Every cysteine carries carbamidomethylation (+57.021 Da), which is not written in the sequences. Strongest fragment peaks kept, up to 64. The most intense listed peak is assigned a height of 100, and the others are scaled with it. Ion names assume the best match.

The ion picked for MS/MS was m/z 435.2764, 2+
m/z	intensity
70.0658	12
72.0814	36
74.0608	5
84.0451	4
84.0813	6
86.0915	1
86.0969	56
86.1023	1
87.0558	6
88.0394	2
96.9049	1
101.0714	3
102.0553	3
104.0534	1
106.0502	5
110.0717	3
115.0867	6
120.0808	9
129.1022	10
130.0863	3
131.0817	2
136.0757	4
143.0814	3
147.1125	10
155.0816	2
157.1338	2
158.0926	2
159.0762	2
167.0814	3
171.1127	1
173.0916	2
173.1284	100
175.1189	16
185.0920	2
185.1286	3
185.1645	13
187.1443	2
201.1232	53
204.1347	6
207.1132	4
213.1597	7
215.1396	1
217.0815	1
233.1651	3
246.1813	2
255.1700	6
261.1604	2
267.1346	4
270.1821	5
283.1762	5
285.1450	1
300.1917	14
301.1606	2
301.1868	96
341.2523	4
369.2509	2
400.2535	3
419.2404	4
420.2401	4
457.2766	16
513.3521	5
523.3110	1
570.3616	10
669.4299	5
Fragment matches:
- 70.0658: imm. P
- 72.0814: imm. V
- 84.0813: imm. K-NH3
- 86.0969: imm. L/I
- 129.1022: y1-H2O
- 130.0863: y1-NH3
- 147.1125: y1
- 155.0816: int. PG
- 171.1127: int. LG
- 173.1284: a2
- 185.1645: int. LV-CO
- 201.1232: b2
- 204.1347: y2
- 213.1597: int. LV
- 270.1821: int. VLG
- 283.1762: y3-H2O
- 300.1917: b3
- 301.1868: y3
- 369.2509: int. VLGV
- 400.2535: y4
- 457.2766: y5
- 570.3616: y6
- 669.4299: y7
Putative peptide: SLVLGVPGK
Assignment confidence: very high, 99%
Runners-up: none
PTMs: none
Elemental formula: C40H72N10O11
Matched intensity: 77%
Bond coverage: 7 of 8
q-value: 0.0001
Order not shown by the fragments: S1-L2

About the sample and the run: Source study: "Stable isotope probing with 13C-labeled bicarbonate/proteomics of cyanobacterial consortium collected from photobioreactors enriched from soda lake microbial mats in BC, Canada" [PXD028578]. Experimental condition: organism: cyanobacterial consortium (Candidatus Phormidium alkaliphilum with heterotrophic bacteria); material: cell pellet; treatment: 13C-bicarbonate (2% 13C); setting: stirred photobioreactor, 16:8 h light:dark. The digesting enzyme was trypsin. Instrument: Q Exactive, HCD.